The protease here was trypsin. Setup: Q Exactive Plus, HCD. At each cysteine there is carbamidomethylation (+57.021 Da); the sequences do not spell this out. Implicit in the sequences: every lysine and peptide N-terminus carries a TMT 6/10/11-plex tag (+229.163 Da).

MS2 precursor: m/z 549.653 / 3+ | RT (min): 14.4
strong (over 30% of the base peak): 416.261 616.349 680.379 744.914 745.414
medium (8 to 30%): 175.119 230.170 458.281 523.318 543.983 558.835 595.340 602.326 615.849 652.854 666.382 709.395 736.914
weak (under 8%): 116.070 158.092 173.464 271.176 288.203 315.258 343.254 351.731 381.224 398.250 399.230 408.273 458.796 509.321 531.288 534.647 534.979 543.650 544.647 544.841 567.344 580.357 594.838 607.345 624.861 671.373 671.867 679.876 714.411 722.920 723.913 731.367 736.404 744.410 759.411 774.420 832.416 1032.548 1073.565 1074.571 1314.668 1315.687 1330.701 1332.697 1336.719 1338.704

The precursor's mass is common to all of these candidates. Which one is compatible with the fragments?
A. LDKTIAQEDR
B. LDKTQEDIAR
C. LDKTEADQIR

C fits best. b and y ions matched to peaks: 10 for A, 10 for B and 18 for C.

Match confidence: firm, 99%
Peak annotations:
  158.092 y1-NH3
  175.119 y1
  230.170 tag ion
  271.176 y2-NH3
  288.203 y2
  315.258 a1
  343.254 b1
  398.250 y3-H2O
  408.273 b3^2+
  416.261 y3
  458.281 b2
  458.796 b4^2+
  523.318 b5^2+
  531.288 y4
  543.650 p-H2O^3+
  543.983 p-NH3^3+
  558.835 b6^2+
  595.340 y8^2+
  602.326 y5
  607.345 b7-H2O^2+
  616.349 b7^2+
  652.854 y9^2+
  671.373 b8-H2O^2+
  671.867 b8-NH3^2+
  680.379 b8^2+
  731.367 y6
  736.914 b9^2+
  832.416 y7